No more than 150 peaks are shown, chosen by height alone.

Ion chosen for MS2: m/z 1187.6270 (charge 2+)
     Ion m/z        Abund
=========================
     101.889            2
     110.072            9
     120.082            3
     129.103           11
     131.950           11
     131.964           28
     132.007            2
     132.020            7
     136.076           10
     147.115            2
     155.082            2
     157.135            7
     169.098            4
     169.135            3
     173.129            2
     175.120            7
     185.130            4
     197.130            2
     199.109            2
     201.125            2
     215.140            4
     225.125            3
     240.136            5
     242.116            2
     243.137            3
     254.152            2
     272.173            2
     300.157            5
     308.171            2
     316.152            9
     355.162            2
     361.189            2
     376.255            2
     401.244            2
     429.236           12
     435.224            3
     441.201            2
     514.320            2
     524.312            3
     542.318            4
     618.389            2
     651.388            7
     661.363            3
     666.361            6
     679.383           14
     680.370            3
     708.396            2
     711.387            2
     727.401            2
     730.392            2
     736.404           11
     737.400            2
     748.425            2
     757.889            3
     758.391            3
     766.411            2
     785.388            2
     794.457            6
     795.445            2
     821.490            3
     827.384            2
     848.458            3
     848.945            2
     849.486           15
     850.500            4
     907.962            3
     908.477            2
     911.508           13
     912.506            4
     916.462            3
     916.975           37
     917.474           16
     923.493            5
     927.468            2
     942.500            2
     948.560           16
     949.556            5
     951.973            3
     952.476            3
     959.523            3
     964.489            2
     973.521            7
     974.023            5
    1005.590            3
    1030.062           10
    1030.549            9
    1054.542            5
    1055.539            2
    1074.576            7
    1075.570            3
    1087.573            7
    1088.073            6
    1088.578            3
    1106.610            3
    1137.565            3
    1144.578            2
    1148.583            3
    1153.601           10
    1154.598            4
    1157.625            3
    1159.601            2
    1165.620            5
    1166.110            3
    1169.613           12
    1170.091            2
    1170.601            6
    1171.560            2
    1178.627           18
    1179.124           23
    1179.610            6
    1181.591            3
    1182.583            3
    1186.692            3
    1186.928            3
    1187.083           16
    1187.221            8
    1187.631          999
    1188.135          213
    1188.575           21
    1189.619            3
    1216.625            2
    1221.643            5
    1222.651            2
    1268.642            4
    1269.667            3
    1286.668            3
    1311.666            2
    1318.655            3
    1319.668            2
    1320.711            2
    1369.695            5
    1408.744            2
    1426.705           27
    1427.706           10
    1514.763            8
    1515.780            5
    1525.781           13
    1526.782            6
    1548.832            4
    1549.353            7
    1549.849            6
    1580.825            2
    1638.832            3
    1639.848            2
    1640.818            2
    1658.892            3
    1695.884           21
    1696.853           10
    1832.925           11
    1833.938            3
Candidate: TVDLLHGLVGTDVMEKGSSFLR 0.99
PTMs: none
Elemental formula: C104H172N28O33S
Share of listed intensity explained: 80%
Cleavages seen: 16 of 21
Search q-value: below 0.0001
Species: Nitratidesulfovibrio vulgaris
Observed mass: 2373.239 Da
Residues the ladder does not order: T1-V2, G17-L21
Assigned peaks:
* 110.072 = H immonium
* 120.082 = F immonium
* 173.129 = a2
* 175.120 = y1
* 201.125 = b2
* 308.171 = int. LHG
* 316.152 = b3
* 401.244 = a4
* 429.236 = b4
* 435.224 = int. SSFL
* 524.312 = b5-H2O
* 542.318 = b5
* 651.388 = a6
* 661.363 = b6-H2O
* 666.361 = y6
* 679.383 = b6
* 736.404 = b7
* 794.457 = y7
* 821.490 = a8
* 848.458 = y16 2+
* 849.486 = b8
* 907.962 = y17-H2O 2+
* 908.477 = y17-NH3 2+
* 916.975 = y17 2+
* 917.474 = y17 2+ isotope
* 923.493 = y8
* 948.560 = b9
* 949.556 = b9 isotope
* 973.521 = y18 2+
* 974.023 = y18 2+ isotope
* 1005.590 = b10
* 1030.062 = y19 2+
* 1054.542 = y9
* 1055.539 = y9 isotope
* 1087.573 = y20 2+
* 1088.073 = y20 2+ isotope
* 1088.578 = y20 2+ 2nd isotope
* 1106.610 = b11
* 1153.601 = y10
* 1154.598 = y10 isotope
* 1178.627 = prec-H2O 2+
* 1179.124 = prec-H2O 2+ isotope
* 1187.631 = prec 2+
* 1188.135 = prec 2+ isotope
* 1221.643 = b12
* 1222.651 = b12 isotope
* 1268.642 = y11
* 1320.711 = b13
* 1369.695 = y12
* 1426.705 = y13
* 1427.706 = y13 isotope
* 1525.781 = y14
* 1526.782 = y14 isotope
* 1580.825 = b15
* 1695.884 = y16
* 1832.925 = y17
* 1833.938 = y17 isotope
Probably co-isolated: VAETEGIPIHTYVFTPGSFPVEDYPGAAQQIAR (3+), giving b3 300.157, y9 911.508, y10 1074.576, b12 1311.666, y12 1318.655, y14 1514.763

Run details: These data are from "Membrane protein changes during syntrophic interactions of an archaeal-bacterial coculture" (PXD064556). The study's record names Nitratidesulfovibrio vulgaris str. Hildenborough and Methanococcus maripaludis S2. The sample: material: whole cells; medium: CCMA medium, anaerobic, 37 °C; time: stationary phase. For digestion, trypsin was used. These are HCD spectra acquired on Orbitrap Exploris 480.